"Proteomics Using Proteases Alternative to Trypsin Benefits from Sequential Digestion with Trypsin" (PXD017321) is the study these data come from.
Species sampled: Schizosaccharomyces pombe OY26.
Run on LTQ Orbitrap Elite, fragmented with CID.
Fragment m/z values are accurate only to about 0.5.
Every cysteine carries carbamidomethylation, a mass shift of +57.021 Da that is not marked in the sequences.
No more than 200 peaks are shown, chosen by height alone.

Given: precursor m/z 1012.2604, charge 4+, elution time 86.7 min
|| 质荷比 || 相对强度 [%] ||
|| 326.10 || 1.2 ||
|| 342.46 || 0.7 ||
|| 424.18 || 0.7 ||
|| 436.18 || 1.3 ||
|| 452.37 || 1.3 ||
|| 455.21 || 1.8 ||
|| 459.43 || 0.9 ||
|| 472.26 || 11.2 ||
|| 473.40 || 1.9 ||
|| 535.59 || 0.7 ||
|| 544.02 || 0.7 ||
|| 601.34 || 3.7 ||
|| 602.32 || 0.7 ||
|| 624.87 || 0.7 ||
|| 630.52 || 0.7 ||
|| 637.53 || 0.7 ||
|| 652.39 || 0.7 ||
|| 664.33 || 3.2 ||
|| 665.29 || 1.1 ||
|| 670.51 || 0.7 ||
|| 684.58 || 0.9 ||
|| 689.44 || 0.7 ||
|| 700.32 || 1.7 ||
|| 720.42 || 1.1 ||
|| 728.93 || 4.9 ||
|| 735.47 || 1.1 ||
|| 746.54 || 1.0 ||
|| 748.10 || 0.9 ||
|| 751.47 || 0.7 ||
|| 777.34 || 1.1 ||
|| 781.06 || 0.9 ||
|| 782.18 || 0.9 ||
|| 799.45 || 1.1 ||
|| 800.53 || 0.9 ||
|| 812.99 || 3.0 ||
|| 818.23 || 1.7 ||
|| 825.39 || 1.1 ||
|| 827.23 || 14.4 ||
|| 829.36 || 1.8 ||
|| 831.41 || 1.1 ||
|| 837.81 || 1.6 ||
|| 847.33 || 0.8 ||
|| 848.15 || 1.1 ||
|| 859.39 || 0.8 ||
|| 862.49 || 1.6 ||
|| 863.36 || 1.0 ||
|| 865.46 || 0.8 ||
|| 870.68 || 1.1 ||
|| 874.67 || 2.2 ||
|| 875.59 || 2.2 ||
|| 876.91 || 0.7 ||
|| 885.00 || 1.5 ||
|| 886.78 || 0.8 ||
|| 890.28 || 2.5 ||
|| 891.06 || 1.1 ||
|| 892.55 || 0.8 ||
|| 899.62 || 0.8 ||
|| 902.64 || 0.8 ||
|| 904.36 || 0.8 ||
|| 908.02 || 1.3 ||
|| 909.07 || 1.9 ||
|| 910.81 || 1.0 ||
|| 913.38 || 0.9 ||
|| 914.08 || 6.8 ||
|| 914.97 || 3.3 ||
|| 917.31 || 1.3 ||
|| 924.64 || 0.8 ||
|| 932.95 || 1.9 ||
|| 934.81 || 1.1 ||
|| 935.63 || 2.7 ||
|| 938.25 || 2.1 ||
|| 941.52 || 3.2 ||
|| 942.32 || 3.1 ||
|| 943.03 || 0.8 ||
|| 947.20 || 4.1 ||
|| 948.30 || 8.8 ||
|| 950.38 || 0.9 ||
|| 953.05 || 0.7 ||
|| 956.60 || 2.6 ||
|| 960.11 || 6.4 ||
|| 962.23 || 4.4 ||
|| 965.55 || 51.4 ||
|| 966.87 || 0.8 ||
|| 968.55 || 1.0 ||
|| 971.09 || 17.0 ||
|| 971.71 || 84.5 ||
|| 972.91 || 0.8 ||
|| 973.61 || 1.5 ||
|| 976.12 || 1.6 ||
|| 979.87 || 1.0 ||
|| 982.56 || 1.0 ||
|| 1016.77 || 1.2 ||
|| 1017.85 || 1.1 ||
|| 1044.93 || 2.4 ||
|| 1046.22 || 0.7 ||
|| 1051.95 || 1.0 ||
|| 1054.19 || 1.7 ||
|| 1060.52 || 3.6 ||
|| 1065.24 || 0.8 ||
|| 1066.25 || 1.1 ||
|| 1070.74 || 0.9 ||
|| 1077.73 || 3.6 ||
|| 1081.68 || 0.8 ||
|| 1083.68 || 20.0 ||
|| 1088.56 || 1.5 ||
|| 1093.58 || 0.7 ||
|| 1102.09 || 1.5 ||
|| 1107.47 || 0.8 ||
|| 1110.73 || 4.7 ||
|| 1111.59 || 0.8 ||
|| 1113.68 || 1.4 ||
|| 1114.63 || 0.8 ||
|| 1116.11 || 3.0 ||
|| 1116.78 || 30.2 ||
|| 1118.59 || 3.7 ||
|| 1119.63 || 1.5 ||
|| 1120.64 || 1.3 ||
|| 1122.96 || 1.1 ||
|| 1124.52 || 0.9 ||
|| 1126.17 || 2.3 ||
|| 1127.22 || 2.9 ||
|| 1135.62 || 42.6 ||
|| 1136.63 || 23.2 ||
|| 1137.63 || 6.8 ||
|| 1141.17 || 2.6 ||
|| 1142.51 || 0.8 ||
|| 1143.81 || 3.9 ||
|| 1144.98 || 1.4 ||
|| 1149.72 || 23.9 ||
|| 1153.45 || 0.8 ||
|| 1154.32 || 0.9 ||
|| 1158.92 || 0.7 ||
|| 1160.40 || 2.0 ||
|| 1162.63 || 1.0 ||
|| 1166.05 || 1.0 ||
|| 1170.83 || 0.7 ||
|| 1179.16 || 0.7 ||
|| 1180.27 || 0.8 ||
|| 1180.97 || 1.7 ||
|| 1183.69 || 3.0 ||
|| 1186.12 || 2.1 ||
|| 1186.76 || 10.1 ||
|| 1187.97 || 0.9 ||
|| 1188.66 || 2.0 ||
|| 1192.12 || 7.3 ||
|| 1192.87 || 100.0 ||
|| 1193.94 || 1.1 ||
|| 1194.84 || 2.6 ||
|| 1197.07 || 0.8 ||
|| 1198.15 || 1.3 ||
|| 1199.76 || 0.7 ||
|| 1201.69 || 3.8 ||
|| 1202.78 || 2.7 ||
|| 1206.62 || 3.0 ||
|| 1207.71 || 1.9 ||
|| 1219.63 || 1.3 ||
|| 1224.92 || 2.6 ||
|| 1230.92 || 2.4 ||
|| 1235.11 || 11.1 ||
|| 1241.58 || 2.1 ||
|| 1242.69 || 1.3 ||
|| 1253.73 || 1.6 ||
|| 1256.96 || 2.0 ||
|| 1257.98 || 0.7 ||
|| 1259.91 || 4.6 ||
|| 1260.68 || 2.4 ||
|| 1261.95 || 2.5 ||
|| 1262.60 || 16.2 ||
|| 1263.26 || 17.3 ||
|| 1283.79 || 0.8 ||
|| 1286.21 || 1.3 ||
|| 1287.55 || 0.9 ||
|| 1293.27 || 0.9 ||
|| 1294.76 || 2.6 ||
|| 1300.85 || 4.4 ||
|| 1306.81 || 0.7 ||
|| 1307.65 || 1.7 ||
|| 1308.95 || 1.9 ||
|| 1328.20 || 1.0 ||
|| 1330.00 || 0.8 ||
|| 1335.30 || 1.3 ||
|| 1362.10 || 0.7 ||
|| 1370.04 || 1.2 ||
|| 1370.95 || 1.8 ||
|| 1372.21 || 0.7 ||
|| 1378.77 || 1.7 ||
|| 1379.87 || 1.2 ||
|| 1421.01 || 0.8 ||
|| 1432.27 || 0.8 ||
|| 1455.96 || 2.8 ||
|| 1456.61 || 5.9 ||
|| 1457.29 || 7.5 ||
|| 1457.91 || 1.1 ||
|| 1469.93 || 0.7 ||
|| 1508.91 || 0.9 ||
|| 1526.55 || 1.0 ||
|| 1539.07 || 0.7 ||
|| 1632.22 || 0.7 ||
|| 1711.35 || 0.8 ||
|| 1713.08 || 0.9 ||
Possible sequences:
  YCKYLTKEDPSAPVPKQFQSGGSVATAPPAAVVEPINE | very high
Mods: only the fixed ones | Molecular formula: C181H281N45O58S | Theoretical neutral mass: 4045.0143 Da | Precursor error: -0.4 ppm | Intensity explained: 31% | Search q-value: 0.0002 | From protein: Tryptophan synthase (trp2, O13831) | Location: 259-296 | Species: Schizosaccharomyces pombe | Measured neutral mass: 4045.012 Da
Peak annotations:
965.55 b27-H2O+++ or b27-NH3+++
1135.62 y11
1136.63 y11 13C
1083.68 b31+++
971.09 b27+++
1262.60 b36+++
827.23 b14++
472.26 y4
1186.76 b34-NH3+++ or b34-H2O+++
1456.61 b12
728.93 b12++
1201.69 b9
1118.59 y11-NH3
941.52 y9
1206.62 y12
1183.69 b9-H2O
1202.78 b9 13C
1141.17 b19++
875.59 b15++
1207.71 y12 13C
473.40 y4 13C
1119.63 y11-NH3 13C